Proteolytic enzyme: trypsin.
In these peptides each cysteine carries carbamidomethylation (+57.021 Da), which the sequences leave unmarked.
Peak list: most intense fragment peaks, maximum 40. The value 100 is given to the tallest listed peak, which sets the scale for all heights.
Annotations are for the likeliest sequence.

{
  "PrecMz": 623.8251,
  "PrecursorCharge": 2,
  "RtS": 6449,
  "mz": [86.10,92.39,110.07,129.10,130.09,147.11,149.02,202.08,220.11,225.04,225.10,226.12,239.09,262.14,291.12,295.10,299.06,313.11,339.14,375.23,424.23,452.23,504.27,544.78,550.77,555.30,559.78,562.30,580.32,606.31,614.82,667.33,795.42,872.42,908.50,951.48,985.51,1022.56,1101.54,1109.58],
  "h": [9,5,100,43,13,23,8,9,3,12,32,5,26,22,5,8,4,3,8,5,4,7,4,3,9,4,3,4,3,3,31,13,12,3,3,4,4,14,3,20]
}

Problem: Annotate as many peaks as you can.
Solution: y1 147.11; y2 262.14; y3 375.23; y4 504.27; y5 667.33; y6 795.42; y7 908.50; y8 1022.56; y9 1109.58; y9^2 555.30; b2 225.10; b3 339.14; b4 452.23; b5 580.32; b7 872.42; b8 985.51; b9^2 550.77; y1-18 129.10; y1-17 130.09; b5-18 562.30; a4 424.23; p-18^2 614.82; int. SN 202.08; imm. L/I 86.10; imm. H 110.07

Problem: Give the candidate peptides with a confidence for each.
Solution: HSNIKYELDK - secure

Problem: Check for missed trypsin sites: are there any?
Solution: No cut occurred after K5, so the count is 1.

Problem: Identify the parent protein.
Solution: Inorganic pyrophosphatase (ppa, P56153, Helicobacter pylori), residues 24 to 33.